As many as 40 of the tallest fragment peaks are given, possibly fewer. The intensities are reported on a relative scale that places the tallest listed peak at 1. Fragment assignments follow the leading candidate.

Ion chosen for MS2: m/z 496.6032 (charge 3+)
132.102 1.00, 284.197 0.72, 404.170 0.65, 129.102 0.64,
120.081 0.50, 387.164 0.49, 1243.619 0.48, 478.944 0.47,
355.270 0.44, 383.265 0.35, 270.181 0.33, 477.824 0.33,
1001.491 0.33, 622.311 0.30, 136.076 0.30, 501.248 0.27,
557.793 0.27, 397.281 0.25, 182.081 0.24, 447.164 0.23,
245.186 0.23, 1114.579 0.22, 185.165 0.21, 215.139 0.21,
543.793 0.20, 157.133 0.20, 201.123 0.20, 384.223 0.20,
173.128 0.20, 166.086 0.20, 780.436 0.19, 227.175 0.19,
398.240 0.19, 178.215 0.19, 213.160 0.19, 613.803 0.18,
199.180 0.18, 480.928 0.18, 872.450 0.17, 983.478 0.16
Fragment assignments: 132.102 y(1) +I; 245.186 y(2) +I; 872.450 b(8); 1001.491 b(9) +E; 501.248 b(9) 2+; 1114.579 b(10) +L; 557.793 b(10) 2+; 1243.619 b(11) +E; 622.311 b(11) 2+; 227.175 y(2)-H2O; 983.478 b(9)-H2O; 613.803 b(11)-NH3 2+
Assignment: KDGKTLNDELEII
Match confidence: high, 90%
Also possible: none in contention
Modified residues: none | Elemental formula: C64H110N16O24 | Theoretical neutral mass: 1486.7879 Da | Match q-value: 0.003 | Neutral mass: 1486.788 Da | Residues the ladder does not order: K1-D8

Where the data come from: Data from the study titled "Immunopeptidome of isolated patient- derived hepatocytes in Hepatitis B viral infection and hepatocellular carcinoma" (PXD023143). This one is from Homo sapiens. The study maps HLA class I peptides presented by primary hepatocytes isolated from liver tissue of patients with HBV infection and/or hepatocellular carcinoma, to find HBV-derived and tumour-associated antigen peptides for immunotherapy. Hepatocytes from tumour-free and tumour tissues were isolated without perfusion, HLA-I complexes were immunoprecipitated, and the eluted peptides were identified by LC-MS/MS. Recorded for this sample: extract: HLA-I bound peptides (immunoprecipitation). Keep in mind that nobody digested this sample with a protease before measuring it. These are HCD spectra acquired on Orbitrap Fusion Lumos.